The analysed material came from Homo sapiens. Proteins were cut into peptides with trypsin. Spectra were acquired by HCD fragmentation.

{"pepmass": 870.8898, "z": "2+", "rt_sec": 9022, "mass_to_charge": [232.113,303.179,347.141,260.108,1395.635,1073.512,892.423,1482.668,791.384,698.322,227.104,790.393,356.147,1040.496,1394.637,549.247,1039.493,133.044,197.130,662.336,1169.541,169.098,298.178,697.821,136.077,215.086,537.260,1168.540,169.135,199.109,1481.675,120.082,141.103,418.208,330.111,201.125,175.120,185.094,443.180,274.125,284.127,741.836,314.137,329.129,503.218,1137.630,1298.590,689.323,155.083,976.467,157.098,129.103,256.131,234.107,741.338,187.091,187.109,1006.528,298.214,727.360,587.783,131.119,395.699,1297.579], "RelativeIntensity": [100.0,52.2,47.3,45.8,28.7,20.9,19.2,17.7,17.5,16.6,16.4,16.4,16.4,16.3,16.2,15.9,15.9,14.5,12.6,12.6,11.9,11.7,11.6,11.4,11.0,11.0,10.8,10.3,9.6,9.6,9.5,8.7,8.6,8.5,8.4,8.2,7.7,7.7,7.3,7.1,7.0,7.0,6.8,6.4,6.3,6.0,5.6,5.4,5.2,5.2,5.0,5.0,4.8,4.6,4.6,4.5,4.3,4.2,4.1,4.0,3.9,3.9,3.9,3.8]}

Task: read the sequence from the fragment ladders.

Neutral precursor mass: 1739.765 Da, from m/z 870.8898 at charge 2+.

y ladder (C-terminus first), start = water + proton (19.018):
y1 175.120: +156.102 = R
y2 303.179: +128.059 = Q
y3 418.208: +115.029 = possibly D
y4 549.247: +131.039 = M
y5 662.336: +113.089 = L/I
y6 791.384: +129.048 = E
y7 892.423: +101.039 = T
y8 1039.493: +147.070 = F
y9 1168.540: +129.047 = E
y10 1297.579: +129.039 = E
y11 1394.637: +97.058 = P
y12 1481.675: +87.038 = S
Taking the last y ion from MH+ leaves 259.10 = a gap, perhaps C(+57.02) + V, or M + Q

b ions in order from the N-terminus, measured from a proton (1.007):
b2 260.108: +259.101 = a gap, perhaps C(+57.02) + V, or M + Q
b3 347.141: +87.033 = S

These singly charged ions give only part of the sequence: [259.101]SPEEFTELM[115.029]QR. Any L could be I.

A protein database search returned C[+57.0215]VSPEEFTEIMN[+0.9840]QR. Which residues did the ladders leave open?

259.101 = C[+57.0215]V (calculated 259.099)
115.029 = N[+0.9840] (calculated 115.027)
The peptide's calculated mass is 1739.749 Da.

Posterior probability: 98%
Peak assignments: a2 (232.11); y2 (303.18); b3 (347.14); b2 (260.11); y7 (892.42); y6 (791.38); y11^2+ iso1 (698.32); int. PE (227.10); int. PEE (356.15); y8 iso1 (1040.50); y11 (1394.64); y4 (549.25); y8 (1039.49); a1 (133.04); y5 (662.34); y9 iso1 (1169.54); int. VS-H2O (169.10); y11^2+ (697.82); y9 (1168.54); int. PE-CO (199.11); y12 (1481.68); Imm-F (120.08); y3 (418.21); y1 (175.12); int. SP (185.09); int. SPEE (443.18); y12^2+ iso1 (741.84); int. SPE (314.14); b3-H2O (329.13); int. PEEF (503.22); y10 iso1 (1298.59); int. SP-CO (157.10); y12^2+ (741.34); int. VS (187.11); y10 (1297.58)